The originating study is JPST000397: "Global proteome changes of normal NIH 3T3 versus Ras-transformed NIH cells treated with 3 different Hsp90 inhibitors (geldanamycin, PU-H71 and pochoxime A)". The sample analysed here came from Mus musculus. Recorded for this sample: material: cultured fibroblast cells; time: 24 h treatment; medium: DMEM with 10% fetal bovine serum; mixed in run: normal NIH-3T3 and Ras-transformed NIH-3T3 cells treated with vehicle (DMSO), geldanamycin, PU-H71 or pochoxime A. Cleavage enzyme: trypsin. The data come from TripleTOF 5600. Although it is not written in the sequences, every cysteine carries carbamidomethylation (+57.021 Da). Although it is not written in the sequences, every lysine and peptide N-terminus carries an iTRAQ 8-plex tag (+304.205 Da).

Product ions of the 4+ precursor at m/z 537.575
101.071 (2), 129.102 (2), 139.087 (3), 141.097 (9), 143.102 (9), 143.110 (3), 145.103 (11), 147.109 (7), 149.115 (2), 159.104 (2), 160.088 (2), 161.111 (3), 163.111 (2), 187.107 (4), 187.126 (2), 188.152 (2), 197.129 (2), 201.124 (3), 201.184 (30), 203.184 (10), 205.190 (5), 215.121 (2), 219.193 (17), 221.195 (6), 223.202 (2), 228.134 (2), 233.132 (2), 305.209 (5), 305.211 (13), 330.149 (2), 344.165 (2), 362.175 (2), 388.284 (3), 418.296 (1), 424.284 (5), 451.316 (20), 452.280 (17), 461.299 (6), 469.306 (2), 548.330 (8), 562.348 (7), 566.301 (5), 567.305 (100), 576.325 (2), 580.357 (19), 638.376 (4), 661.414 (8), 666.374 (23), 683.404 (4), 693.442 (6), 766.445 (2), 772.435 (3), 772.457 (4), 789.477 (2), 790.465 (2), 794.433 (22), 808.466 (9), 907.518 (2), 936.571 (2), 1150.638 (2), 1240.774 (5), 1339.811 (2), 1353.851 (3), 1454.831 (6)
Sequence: FDVQLKDLEK [very strong, 99%]
Mods: only the fixed ones; Explained intensity: 60%; Backbone bonds with an ion: 9 of 9; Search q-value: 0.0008; From protein: Small ribosomal subunit protein uS8 (Rps15a, P62245); Location: 79-88; Organism: Mus musculus; Precursor neutral mass: 2146.271 Da
Assignments:
101.071 2 immonium Q
129.102 2 ?
139.087 3 ?
141.097 9 ?
143.102 9 ?
143.110 3 ?
145.103 11 ?
147.109 7 ?
149.115 2 ?
159.104 2 ?
160.088 2 ?
161.111 3 ?
163.111 2 ?
187.107 4 ?
187.126 2 ?
188.152 2 ?
197.129 2 ?
201.124 3 ?
201.184 30 ?
203.184 10 ?
205.190 5 ?
215.121 2 ?
219.193 17 ?
221.195 6 ?
223.202 2 ?
228.134 2 VQ internal
233.132 2 ?
305.209 5 ?
305.211 13 intact tag
330.149 2 ?
344.165 2 ?
362.175 2 ?
388.284 3 ?
418.296 1 ?
424.284 5 a1
451.316 20 y1
452.280 17 b1
461.299 6 ?
469.306 2 ?
548.330 8 KD internal
562.348 7 y2-H2O
566.301 5 ?
567.305 100 b2
576.325 2 ?
580.357 19 y2
638.376 4 a3
661.414 8 LKD internal
666.374 23 b3
683.404 4 ?
693.442 6 y3
766.445 2 ?
772.435 3 ?
772.457 4 ?
789.477 2 QLKD internal
790.465 2 y4-H2O
794.433 22 b4
808.466 9 y4
907.518 2 b5
936.571 2 ?
1150.638 2 ?
1240.774 5 y5
1339.811 2 b6
1353.851 3 y6
1454.831 6 b7